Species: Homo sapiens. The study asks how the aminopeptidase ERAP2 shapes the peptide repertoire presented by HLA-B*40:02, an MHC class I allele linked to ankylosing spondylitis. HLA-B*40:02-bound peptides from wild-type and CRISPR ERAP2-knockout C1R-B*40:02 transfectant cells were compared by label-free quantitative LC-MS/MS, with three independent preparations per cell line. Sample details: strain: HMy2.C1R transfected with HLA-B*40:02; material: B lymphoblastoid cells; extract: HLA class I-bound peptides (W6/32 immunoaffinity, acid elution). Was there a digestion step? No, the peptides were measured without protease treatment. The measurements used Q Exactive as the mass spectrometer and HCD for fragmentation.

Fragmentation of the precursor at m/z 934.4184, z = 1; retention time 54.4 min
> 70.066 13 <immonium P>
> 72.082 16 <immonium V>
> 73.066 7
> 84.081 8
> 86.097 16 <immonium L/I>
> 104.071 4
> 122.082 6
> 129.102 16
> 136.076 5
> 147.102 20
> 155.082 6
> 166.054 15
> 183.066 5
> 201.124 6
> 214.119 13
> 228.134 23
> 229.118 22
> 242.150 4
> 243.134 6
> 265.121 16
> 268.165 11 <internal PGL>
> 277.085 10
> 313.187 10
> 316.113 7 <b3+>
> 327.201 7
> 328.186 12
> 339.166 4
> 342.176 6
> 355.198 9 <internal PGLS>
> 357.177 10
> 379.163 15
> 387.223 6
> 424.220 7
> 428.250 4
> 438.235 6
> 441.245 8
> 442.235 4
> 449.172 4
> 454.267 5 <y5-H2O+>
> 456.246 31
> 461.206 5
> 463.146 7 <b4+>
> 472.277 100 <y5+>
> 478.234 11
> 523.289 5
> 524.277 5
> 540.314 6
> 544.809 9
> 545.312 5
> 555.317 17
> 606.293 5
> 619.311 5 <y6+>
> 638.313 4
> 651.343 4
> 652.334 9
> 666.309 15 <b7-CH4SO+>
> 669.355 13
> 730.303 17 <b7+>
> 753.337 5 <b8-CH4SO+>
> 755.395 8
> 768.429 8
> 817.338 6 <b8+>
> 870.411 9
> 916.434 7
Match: GEEM(+15.99)PGLSV
Confidence: 99%
Mods: oxidation on M4
Molecular formula: C38H63N9O16S
Theoretical neutral mass: 933.4113 Da
Explained intensity: 34%
Cleavages seen: 4 of 8
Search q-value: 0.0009
Measured neutral mass: 933.411 Da
Likely interfering peptide: VEVQVNVM(+15.99) (1+), giving 166.054 -> y1+; 229.118 -> b2+; 265.121 -> y2+; 328.186 -> b3+; 379.163 -> y3+; 456.246 -> b4+; 478.234 -> y4+; 606.293 -> y5+; 669.355 -> b6+; 768.429 -> b7+